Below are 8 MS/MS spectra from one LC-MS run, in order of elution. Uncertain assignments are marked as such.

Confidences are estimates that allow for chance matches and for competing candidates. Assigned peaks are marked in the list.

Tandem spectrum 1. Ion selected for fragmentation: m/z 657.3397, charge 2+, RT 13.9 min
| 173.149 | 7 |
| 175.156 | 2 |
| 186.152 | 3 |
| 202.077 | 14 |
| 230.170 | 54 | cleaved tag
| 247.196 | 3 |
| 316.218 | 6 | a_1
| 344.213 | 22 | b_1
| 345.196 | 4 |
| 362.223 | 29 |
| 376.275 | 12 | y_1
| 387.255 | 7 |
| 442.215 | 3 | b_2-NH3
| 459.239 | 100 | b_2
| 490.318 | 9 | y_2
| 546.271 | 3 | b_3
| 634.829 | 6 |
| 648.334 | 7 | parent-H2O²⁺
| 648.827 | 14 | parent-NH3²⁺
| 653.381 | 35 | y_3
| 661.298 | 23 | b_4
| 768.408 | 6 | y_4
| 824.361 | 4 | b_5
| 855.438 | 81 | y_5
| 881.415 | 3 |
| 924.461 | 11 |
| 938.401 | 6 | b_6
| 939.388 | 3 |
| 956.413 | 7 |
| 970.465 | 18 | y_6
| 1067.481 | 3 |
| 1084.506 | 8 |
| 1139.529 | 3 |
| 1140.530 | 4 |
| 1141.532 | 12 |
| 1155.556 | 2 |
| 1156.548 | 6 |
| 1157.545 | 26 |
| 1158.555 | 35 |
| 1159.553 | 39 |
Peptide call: [TMT6plex]-NN[Deamidated]SDYNK[TMT6plex] (0.99)
Calculated monoisotopic mass: 1312.6665 Da | Backbone bonds with an ion: 6 of 6 | Order not shown by the fragments: none

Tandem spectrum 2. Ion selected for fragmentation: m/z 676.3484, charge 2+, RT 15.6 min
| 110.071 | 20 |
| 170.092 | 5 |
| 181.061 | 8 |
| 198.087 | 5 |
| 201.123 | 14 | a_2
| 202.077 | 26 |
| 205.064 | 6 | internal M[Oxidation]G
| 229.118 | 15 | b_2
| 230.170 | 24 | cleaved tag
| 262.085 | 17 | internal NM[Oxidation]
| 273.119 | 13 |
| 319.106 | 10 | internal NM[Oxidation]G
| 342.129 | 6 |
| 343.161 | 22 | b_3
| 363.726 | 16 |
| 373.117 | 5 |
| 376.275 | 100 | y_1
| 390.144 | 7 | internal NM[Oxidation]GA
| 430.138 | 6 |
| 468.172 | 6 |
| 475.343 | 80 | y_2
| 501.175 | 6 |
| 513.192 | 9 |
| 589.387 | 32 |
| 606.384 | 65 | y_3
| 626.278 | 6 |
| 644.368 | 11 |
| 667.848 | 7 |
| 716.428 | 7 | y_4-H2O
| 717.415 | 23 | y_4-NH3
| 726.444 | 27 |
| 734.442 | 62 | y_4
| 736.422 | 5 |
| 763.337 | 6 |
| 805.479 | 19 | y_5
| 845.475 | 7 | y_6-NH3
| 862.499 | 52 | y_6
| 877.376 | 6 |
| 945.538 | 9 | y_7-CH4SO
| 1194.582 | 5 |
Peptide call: VENM[Oxidation]GAQMVK[TMT6plex] (0.99)
Calculated monoisotopic mass: 1350.6838 Da | Backbone bonds with an ion: 8 of 9 | Order not shown by the fragments: V1-E2

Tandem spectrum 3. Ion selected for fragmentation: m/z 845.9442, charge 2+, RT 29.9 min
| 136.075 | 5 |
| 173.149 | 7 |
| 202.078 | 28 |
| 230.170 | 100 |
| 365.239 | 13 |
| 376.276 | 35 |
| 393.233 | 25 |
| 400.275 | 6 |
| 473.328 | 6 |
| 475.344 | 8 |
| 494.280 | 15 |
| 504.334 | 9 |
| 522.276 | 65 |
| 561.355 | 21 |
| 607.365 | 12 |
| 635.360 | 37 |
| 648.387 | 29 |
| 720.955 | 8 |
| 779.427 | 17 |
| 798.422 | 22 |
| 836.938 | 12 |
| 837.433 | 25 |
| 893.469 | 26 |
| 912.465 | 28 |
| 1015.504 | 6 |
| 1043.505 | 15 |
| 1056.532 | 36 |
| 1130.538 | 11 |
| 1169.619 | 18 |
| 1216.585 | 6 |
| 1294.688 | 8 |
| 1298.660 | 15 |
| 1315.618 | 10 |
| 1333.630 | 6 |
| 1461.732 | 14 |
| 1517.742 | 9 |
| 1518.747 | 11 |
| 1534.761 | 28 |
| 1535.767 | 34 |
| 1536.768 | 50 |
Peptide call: unassigned

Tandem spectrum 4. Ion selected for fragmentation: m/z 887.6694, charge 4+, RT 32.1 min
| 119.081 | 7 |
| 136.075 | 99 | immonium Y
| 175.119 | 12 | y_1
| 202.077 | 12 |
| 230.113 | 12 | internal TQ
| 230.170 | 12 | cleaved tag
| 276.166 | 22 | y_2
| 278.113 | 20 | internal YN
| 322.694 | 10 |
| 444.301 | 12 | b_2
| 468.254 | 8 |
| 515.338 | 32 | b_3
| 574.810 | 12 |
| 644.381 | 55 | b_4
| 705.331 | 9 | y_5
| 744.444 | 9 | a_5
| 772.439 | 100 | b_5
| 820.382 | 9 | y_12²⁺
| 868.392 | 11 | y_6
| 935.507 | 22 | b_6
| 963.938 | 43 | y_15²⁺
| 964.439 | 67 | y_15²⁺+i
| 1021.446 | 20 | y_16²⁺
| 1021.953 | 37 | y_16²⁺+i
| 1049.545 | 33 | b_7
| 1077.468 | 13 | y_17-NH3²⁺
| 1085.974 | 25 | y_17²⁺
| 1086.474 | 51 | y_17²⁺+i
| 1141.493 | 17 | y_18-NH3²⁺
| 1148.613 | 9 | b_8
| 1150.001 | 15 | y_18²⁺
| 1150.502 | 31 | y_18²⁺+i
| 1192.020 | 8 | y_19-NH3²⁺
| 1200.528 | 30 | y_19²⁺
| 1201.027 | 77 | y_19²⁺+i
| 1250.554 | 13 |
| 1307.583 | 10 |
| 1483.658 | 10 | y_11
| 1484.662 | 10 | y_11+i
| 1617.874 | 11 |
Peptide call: [TMT6plex]-LTAEQYNVTQEN[Deamidated]GTERPFQNEYWNETR (0.99)
Calculated monoisotopic mass: 3546.6491 Da | Backbone bonds with an ion: 17 of 26 | Protein match: Multifunctional fusion protein (msrB, A0A0N1KU59) | Order not shown by the fragments: L1-T2, G13-E15, P17-E21, W23-E25

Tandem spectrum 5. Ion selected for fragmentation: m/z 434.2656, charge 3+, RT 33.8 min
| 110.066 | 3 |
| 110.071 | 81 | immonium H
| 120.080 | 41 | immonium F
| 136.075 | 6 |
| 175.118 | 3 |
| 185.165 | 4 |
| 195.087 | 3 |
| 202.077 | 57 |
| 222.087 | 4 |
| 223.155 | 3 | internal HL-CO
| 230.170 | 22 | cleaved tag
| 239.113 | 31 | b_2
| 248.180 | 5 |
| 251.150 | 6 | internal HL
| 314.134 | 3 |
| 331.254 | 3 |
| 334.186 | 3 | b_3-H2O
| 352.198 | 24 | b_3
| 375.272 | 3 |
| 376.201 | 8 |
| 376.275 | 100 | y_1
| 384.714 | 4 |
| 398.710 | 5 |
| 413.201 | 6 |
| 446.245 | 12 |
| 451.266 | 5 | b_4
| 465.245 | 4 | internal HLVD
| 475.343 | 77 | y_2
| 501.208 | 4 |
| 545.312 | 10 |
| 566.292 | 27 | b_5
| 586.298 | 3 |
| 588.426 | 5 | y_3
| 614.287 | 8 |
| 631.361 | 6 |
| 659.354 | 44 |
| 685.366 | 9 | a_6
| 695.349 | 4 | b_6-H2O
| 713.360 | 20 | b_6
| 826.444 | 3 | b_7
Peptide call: THLVDFLVK[TMT6plex] (0.99)
Calculated monoisotopic mass: 1299.7754 Da | Backbone bonds with an ion: 7 of 8 | Protein match: DUF1343 domain-containing protein (EU348_04140, A0A411DJ62) | Order not shown by the fragments: T1-H2

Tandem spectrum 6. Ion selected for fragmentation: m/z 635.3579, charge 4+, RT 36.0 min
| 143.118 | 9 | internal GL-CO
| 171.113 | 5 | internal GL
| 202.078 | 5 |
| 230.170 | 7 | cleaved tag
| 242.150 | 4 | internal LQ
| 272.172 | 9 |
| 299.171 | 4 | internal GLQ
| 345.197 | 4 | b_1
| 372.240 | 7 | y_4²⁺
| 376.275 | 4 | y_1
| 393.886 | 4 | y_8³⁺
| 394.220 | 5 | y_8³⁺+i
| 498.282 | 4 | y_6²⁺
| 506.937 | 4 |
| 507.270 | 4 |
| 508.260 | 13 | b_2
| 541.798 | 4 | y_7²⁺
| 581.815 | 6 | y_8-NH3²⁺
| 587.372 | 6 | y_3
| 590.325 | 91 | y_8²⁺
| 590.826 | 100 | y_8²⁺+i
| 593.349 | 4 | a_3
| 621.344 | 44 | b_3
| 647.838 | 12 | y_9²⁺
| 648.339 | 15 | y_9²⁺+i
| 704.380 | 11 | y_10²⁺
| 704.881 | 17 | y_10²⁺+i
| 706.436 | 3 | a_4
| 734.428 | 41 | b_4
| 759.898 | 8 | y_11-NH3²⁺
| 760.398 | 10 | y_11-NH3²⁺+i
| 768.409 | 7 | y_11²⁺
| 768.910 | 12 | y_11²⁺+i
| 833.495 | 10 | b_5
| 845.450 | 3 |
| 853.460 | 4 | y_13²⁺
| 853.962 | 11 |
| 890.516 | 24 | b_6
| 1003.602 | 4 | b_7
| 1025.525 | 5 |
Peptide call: [TMT6plex]-DYLIVGLQIDPSHDRPNK[TMT6plex] (0.99)
Calculated monoisotopic mass: 2537.4008 Da | Backbone bonds with an ion: 15 of 17 | Termini: one end was not made by the enzyme | Order not shown by the fragments: H13-D14, P16-N17

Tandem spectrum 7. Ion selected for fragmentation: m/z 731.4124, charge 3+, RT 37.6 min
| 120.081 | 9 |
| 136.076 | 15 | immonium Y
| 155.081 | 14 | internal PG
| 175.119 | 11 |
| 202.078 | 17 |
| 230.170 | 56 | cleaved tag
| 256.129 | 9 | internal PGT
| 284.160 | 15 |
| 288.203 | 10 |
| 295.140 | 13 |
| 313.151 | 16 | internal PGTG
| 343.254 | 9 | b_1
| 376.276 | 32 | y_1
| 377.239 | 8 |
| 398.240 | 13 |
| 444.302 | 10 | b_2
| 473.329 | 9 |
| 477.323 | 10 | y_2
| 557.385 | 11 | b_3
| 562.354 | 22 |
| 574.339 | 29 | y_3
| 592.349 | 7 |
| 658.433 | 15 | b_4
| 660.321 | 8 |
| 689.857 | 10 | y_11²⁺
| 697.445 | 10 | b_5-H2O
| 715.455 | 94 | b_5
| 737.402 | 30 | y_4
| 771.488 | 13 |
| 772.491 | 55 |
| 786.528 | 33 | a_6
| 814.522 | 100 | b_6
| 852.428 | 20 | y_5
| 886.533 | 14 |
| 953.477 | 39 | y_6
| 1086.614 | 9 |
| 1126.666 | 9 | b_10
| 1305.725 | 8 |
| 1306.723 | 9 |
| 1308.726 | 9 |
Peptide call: [TMT6plex]-LTLTGVPGTGITDYD[Dehydrated]TK[TMT6plex] (0.75); else [TMT6plex]-LTLTGVPGTGITDYDT[Dehydrated]K[TMT6plex] (0.05)

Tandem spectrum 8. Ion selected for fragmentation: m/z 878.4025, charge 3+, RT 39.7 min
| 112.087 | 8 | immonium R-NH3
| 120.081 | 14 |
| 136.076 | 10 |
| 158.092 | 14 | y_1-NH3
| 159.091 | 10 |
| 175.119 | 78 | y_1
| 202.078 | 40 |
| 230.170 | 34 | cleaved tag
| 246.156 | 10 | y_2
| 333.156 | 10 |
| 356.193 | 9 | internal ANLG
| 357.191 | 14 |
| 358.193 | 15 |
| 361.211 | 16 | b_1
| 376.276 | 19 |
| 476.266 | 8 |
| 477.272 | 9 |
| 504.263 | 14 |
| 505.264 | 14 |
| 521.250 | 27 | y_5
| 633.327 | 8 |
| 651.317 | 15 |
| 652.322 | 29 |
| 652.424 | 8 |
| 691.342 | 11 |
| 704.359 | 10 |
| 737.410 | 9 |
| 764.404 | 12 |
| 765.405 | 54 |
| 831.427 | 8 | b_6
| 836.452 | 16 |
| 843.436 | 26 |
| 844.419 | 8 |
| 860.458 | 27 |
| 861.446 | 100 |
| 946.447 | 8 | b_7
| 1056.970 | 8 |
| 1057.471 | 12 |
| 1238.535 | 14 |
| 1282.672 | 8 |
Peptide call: [TMT6plex]-MANLGDDAVLC[Carbamidomethyl]ELTNEDGSMAR and a sodium ion in place of a proton (+21.982 Da), position not fixed by the fragments (0.40)

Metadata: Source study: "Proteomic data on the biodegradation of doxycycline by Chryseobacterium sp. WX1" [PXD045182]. The biological source of the sample is Chryseobacterium sp. P567. The sample: strain: WX1; material: cells; time: 24 h; medium: doxycycline degradation medium. The digest was prepared with trypsin. Tandem mass spectra were obtained on Orbitrap Exploris 480 by means of HCD fragmentation.